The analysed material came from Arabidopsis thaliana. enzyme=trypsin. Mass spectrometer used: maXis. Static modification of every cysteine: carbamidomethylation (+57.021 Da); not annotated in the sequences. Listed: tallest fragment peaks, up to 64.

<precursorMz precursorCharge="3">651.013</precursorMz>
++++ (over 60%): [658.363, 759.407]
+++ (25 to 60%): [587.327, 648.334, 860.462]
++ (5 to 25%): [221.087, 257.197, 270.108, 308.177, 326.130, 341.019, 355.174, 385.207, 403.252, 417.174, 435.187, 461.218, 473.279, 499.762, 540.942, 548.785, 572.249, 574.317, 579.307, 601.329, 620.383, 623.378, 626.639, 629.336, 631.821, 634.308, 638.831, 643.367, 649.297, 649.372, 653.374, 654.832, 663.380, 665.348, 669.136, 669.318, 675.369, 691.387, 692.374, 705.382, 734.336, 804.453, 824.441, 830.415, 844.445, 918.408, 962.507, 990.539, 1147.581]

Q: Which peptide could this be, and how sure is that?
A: KKPSSYIADTTTANAQVR, 0.99

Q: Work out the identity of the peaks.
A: 473.279 (y4), 587.327 (y5), 658.363 (y6), 759.407 (y7), 860.462 (y8), 1147.581 (y11), 257.197 (b2), 691.387 (b6), 804.453 (b7), 990.539 (b9), 638.831 (b12-NH3++), 830.415 (b16-H2O++), 663.380 (a6), 435.187 (int. PSSY)